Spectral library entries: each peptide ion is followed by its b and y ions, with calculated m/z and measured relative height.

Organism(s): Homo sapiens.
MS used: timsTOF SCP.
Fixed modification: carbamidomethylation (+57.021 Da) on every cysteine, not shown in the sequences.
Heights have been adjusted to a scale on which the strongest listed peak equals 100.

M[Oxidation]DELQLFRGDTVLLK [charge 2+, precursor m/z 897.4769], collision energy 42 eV
(260.20 100) = y2, (373.28 72) = y3, (573.40 55) = y5,
(633.25 34) = b5, (688.42 39) = y6

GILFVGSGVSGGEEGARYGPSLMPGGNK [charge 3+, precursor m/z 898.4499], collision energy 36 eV
(284.20 55) = b3, (431.27 91) = b4, (472.25 44) = y5,
(530.33 76) = b5, (587.36 74) = b6, (603.29 26) = y6,
(674.35 55) = y13(2+), (674.39 64) = b7, (702.86 40) = y14(2+),
(716.38 50) = y7, (767.38 78) = y15(2+), (787.40 61) = b17(2+),
(830.48 42) = b9, (888.92 57) = y18(2+), (897.44 61) = b19(2+),
(900.46 49) = y9, (917.51 39) = b10, (932.44 45) = y19(2+),
(957.48 28) = y10, (981.97 45) = y20(2+), (1010.48 42) = y21(2+),
(1054.00 46) = y22(2+), (1082.51 100) = y23(2+), (1111.55 45) = b23(2+),
(1132.04 45) = y24(2+), (1205.58 74) = y25(2+)

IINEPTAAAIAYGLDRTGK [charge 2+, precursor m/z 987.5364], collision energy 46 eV
(305.18 10) = y3, (461.28 33) = y4, (470.26 95) = b4,
(576.31 82) = y5, (668.36 53) = b6, (739.40 60) = b7,
(746.42 9) = y7, (810.44 100) = b8, (881.47 55) = b9,
(909.48 34) = y8, (980.52 47) = y9

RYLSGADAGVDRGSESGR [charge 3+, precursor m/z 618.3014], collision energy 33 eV
(324.68 82) = b6(2+), (374.69 64) = y7(2+), (417.71 46) = b8(2+),
(448.22 34) = y4, (535.25 44) = y5, (545.77 100) = y11(2+),
(577.31 25) = b5, (592.27 60) = y6, (603.28 52) = y12(2+),
(631.32 47) = b12(2+), (648.35 17) = b6, (710.82 66) = y15(2+),
(763.37 59) = b7, (767.37 81) = y16(2+), (767.87 16) = b15(2+),
(834.41 38) = b8, (848.90 47) = y17(2+), (891.43 20) = b9,
(1019.49 49) = y10, (1105.53 39) = b11

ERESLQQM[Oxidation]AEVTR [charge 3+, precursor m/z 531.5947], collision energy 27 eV
(375.24 54) = y3, (436.22 89) = b7(2+), (489.74 59) = y8(2+),
(502.23 89) = b4, (504.28 74) = y4, (575.31 100) = y5,
(609.77 69) = b10(2+), (615.31 73) = b5, (722.35 59) = y6,
(743.37 62) = b6, (850.41 75) = y7, (871.43 46) = b7

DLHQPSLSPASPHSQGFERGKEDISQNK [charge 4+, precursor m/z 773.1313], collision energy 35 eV
(261.16 39) = y2, (296.15 80) = b5(2+), (366.18 89) = b3,
(439.72 41) = b8(2+), (494.24 100) = b4, (523.77 80) = b10(2+),
(589.33 51) = y5, (678.32 39) = b6, (684.34 83) = b13(2+),
(704.36 49) = y6, (791.40 76) = b7, (820.39 76) = b16(2+),
(833.40 8) = y7, (878.44 67) = b8, (978.98 70) = y17(2+),
(1046.53 8) = b10, (1106.54 42) = y20(2+), (1133.56 37) = b11,
(1230.61 42) = b12

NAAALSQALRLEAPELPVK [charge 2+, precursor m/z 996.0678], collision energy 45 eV
(343.23 36) = y3, (456.32 78) = y4, (682.41 19) = y6,
(753.45 25) = y7, (995.58 100) = y9, (996.56 58) = b10,
(1550.89 6) = y14

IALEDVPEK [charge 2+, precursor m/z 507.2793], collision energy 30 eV
(276.16 15) = y2, (298.21 9) = b3, (373.21 100) = y3,
(427.26 6) = b4, (472.28 28) = y4, (542.28 10) = b5,
(587.30 15) = y5, (716.35 45) = y6, (829.43 71) = y7,
(900.47 35) = y8

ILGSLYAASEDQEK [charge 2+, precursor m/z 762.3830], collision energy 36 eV
(227.18 75) = b2, (284.20 67) = b3, (371.23 54) = b4,
(404.21 6) = y3, (484.31 100) = b5, (519.24 34) = y4,
(647.38 58) = b6, (648.28 50) = y5, (718.41 81) = b7,
(735.32 45) = y6, (789.45 56) = b8, (806.35 49) = y7,
(877.39 52) = y8, (1040.45 53) = y9, (1153.54 34) = y10,
(1240.57 30) = y11, (1297.59 34) = y12